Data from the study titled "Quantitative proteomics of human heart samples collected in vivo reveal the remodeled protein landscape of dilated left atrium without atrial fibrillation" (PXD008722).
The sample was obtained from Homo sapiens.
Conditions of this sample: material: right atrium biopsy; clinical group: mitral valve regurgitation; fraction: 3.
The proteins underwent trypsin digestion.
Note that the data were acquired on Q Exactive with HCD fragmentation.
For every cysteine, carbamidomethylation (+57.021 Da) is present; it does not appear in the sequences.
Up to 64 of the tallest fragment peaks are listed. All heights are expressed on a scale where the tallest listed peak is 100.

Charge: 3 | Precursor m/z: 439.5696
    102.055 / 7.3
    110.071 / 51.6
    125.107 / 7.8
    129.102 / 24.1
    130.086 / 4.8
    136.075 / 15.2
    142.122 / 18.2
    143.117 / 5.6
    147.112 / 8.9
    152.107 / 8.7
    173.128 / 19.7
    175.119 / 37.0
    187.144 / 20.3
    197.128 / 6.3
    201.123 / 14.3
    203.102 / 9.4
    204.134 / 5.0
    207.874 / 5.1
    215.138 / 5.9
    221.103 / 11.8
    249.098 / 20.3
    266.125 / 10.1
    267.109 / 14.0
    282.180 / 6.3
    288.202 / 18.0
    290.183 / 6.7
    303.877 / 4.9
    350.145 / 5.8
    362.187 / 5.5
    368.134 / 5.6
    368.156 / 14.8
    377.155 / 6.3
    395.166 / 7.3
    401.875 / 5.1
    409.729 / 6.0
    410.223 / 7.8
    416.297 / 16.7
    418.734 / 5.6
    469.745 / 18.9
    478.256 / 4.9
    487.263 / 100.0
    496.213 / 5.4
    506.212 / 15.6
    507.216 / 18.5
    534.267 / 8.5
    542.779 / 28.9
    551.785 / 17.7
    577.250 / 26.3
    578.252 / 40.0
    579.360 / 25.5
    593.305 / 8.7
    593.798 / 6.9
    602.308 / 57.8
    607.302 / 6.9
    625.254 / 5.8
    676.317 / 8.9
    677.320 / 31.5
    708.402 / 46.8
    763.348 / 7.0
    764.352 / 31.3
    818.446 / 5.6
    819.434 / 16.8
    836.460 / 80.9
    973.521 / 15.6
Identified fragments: 175.119 y1 | 288.202 y2 | 416.297 y3 | 579.360 y4 | 290.183 y4++ | 708.402 y5 | 836.460 y6 | 418.734 y6++ | 973.521 y7 | 487.263 y7++ | 551.785 y8++ | 602.308 y9++ | 401.875 y9+++ | 215.138 b2 | 818.446 y6-H2O | 819.434 y6-NH3 | 409.729 y6-H2O++ | 410.223 y6-NH3++ | 478.256 y7-H2O++ | 542.779 y8-H2O++ | 593.305 y9-H2O++ | 593.798 y9-NH3++ | 197.128 b2-H2O | 187.144 a2 | 249.098 int(EH-H2O) | 266.125 int(HQ) | 267.109 int(EH) | 350.145 int(TEH-H2O) | 368.156 int(TEH) | 377.155 int(EHQ-H2O) | 395.166 int(EHQ) | 496.213 int(TEHQ) | 102.055 E immonium | 110.071 H immonium | 136.075 Y immonium
Best hit: LTEHQEYKIR (confident, 99%)
Calculated mass: 1315.6884 Da
Error: -1.1 ppm
Explained intensity: 65%
Cleavages seen: 9 of 9
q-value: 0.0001
Source protein: Titin (TTN, Q8WZ42)
Residues: 24912-24921
Protein's organism: Homo sapiens